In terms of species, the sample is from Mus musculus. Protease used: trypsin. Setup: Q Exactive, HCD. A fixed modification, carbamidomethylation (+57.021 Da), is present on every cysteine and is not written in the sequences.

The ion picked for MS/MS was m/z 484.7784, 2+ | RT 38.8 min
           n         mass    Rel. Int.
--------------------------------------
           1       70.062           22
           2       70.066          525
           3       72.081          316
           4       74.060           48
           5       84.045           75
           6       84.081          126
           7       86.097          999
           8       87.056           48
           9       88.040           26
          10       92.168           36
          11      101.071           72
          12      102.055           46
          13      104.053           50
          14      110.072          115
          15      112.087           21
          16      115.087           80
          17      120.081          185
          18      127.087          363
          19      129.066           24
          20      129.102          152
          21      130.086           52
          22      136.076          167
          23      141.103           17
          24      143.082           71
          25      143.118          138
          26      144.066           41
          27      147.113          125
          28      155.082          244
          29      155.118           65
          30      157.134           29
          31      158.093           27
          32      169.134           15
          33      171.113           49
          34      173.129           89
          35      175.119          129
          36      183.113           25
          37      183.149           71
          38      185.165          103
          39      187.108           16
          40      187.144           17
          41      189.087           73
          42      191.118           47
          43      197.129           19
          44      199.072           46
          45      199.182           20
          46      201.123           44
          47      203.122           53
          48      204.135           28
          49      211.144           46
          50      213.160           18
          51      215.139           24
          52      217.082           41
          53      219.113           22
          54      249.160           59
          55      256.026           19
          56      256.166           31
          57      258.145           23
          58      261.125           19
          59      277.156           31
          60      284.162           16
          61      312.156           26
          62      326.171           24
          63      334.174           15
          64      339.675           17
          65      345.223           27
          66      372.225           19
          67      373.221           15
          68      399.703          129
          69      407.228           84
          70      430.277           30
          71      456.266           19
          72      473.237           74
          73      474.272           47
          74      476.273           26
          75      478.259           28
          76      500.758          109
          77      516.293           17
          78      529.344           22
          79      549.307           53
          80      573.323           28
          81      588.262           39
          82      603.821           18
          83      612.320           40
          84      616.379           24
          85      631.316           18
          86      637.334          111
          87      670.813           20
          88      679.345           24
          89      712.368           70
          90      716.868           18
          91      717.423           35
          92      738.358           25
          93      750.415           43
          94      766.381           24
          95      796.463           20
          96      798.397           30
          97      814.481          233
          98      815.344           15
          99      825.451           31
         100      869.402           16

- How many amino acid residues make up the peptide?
  10 amino acid residues.

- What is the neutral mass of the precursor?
  Multiplying (m/z − 1.00728) by 2 gives a neutral mass of 967.542 Da.

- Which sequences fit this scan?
  GPPTSVAALR
Match confidence: 99%

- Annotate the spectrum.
  86.10 (Imm-L/I), 70.07 (Imm-P), 127.09 (a2), 72.08 (Imm-V), 155.08 (b2), 814.48 (y8), 143.12 (internal VA-CO), 175.12 (y1), 189.09 (internal TS), 171.11 (internal VA), 74.06 (Imm-T), 717.42 (y7), 430.28 (y4), 158.09 (y1-NH3), 476.27 (p-NH3++), 616.38 (y6), 258.15 (internal SVA), 529.34 (y5), 112.09 (Imm-R-NH3), 796.46 (y8-H2O), 456.27 (y9++), 187.11 (internal SV)
Probably mixed in: AALYAAPYK/2 at m/z 484.27, with 143.08 (b2), 147.11 (y1), 256.17 (b3), 407.23 (y3), 549.31 (y5), 712.37 (y6), 825.45 (y7)